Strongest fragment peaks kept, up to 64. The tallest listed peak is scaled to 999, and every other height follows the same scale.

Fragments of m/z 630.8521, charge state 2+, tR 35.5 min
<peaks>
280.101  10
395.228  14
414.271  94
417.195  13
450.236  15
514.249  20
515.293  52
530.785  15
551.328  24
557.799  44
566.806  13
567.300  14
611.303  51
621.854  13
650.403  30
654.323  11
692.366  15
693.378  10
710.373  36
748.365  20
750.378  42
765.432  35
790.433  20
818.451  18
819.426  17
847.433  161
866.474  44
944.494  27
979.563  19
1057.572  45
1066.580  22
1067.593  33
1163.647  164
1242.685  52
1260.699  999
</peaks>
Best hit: PPSLTDVHPLGK [99%]
Modified residues: none | Calculated mass: 1259.6874 Da | Mass error: +1.8 ppm | Cleavages seen: 11 of 11 | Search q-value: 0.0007 | Source protein: glutathione transferase (CCNA_03185, A0A0H3CBN5) | Taxon: Caulobacter vibrioides | Observed mass: 1259.690 Da | Termini: one end was not made by the enzyme
Fragment assignments:
b(4): 395.228
y(4): 414.271
int(SLTD): 417.195
int(PSLTD): 514.249
y(5): 551.328
b(11)^2: 557.799
b(6): 611.303
precursor-H2O^2: 621.854
y(6): 650.403
b(7)-H2O: 692.366
b(7): 710.373
y(7): 765.432
b(8): 847.433
y(8): 866.474
b(9): 944.494
y(9): 979.563
b(10): 1057.572
y(10): 1066.580
y(11): 1163.647
precursor: 1260.699

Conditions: The sample originates from Caulobacter vibrioides NA1000. Experimental condition: strain: NA1000; material: whole cells. Peptides were generated by digestion with trypsin. Acquisition instrument: timsTOF Pro.